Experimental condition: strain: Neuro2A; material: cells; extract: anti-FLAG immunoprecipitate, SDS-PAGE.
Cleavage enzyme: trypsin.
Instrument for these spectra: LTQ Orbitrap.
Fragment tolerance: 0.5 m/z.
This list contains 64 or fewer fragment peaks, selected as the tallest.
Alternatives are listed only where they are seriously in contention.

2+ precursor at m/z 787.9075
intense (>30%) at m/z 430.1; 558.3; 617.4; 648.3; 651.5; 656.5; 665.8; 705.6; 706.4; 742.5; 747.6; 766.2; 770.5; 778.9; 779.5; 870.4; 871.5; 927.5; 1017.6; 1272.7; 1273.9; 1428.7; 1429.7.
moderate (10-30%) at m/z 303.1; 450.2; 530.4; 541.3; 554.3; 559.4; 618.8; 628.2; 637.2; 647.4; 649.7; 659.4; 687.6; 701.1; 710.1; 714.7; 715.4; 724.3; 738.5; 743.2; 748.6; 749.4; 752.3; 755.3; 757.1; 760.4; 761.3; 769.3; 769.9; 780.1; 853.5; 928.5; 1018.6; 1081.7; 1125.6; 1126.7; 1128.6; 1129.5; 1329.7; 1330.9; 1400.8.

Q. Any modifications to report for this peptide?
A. Yes, it is modified: carbamidomethylation on C1.

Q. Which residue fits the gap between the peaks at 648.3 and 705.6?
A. Observed difference: 57.3. Matching residue: glycine (G). Residue mass: 57.0.

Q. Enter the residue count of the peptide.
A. Residue count: 14.

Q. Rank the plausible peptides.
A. C[Carbamidomethyl]LRQPSQGPTFGVK, 99%

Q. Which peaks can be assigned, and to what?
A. 303.1 is y3; 430.1 is b3; 450.2 is y4; 530.4 is a4; 541.3 is b4-NH3; 558.3 is b4; 559.4 is b4 M+1; 648.3 is y6; 651.5 is y12²⁺; 705.6 is y7; 706.4 is y7 M+1; 742.5 is b6; 778.9 is precursor-H2O²⁺; 853.5 is b7-NH3; 870.4 is b7; 871.5 is b7 M+1; 927.5 is b8; 928.5 is b8 M+1; 1017.6 is y10; 1018.6 is y10 M+1; 1125.6 is b10; 1126.7 is b10 M+1; 1128.6 is y11-NH3; 1272.7 is b11; 1273.9 is b11 M+1; 1329.7 is b12; 1428.7 is b13; 1429.7 is b13 M+1

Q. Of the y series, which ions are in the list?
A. y3, y4, y6, y7, y10 and y12.

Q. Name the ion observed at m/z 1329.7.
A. Assignment for m/z 1329.7: b12, i.e. the first 12 residues (CLRQPSQGPTFG), charge 1+.